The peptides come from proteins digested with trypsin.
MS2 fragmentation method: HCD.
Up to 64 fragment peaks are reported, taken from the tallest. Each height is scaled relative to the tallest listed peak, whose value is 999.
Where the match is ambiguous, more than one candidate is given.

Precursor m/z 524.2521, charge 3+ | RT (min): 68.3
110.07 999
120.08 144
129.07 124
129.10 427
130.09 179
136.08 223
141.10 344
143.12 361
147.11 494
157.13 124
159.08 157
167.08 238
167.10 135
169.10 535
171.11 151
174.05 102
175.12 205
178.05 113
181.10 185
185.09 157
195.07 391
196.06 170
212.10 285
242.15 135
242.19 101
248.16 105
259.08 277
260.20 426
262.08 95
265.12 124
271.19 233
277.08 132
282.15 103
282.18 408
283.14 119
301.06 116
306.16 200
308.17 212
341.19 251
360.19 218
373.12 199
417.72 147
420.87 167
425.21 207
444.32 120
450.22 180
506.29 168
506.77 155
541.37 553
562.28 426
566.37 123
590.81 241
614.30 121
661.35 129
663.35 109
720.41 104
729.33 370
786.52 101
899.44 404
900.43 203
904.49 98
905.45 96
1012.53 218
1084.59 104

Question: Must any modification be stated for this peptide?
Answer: Yep: oxidation on M2, carbamidomethylation on C10 and carbamidomethylation on H12.

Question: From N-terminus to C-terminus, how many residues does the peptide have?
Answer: The peptide is 13 residues long.

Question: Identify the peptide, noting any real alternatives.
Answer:
* EM[+15.9949]NPALGIDC[+57.0215]LH[+57.0215]K (probable, 90%)

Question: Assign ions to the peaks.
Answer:
m/z 147.11: y1
m/z 341.19: y2
m/z 614.30: y4
m/z 899.44: y7
m/z 450.22: y7²⁺
m/z 1012.53: y8
m/z 506.77: y8²⁺
m/z 590.81: y10²⁺
m/z 277.08: b2
m/z 729.33: b7
m/z 129.10: y1-H2O
m/z 130.09: y1-NH3
m/z 259.08: b2-H2O
m/z 373.12: b3-H2O
m/z 242.15: ALG internal
m/z 282.18: PAL internal
m/z 110.07: H immonium

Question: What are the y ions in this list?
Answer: y1, y2, y4, y7, y8 and y10.